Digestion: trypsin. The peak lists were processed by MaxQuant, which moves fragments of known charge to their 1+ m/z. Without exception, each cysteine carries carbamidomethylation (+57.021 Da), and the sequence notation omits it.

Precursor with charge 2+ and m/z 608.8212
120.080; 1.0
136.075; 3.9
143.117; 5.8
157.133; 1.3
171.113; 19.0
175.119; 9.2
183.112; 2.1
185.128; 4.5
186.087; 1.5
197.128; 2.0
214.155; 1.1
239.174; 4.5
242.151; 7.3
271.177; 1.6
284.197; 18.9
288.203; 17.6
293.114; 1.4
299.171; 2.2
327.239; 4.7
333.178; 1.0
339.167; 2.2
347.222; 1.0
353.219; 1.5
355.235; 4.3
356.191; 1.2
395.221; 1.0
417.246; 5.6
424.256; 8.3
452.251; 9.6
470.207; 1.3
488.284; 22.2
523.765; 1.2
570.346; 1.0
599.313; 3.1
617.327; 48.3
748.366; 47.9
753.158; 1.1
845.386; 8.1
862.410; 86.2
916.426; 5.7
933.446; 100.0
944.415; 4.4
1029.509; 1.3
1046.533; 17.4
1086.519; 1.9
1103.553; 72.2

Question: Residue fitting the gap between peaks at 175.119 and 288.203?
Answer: Gap of 113.084 observed, consistent with residue mass 113.084 for leucine or isoleucine (L/I).

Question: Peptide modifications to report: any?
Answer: None.

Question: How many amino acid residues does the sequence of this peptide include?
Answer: Number of residues: 11.

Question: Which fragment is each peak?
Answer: {"y1": 175.119, "y2": 288.203, "y3": 417.246, "y4": 488.284, "y5": 617.327, "y6": 748.366, "y7": 862.410, "y8": 933.446, "y9": 1046.533, "y9²⁺": 523.765, "y10": 1103.553, "b2": 171.113, "b3": 284.197, "b4": 355.235, "y2-NH3": 271.177, "y5-H2O": 599.313, "y7-NH3": 845.386, "y8-NH3": 916.426, "y9-NH3": 1029.509, "y10-NH3": 1086.519, "b5-NH3": 452.251, "a2": 143.117, "a4": 327.239, "internal LA-CO": 157.133, "internal LA": 185.128, "internal AN": 186.087, "internal GLA": 242.151, "internal LAN": 299.171, "internal GLAN": 356.191}

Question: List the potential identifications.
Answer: IGLANMEAELR
Certainty: almost certain

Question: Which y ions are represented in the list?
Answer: y1, y2, y3, y4, y5, y6, y7, y8, y9 and y10.

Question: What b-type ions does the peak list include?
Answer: b2, b3 and b4.

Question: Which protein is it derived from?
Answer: Dedicator of cytokinesis protein 7 isoform X1 (LOC118273235, A0A9R0EWG3, Spodoptera frugiperda), residues 769 to 779; the same sequence is also encoded elsewhere (other genes: 3).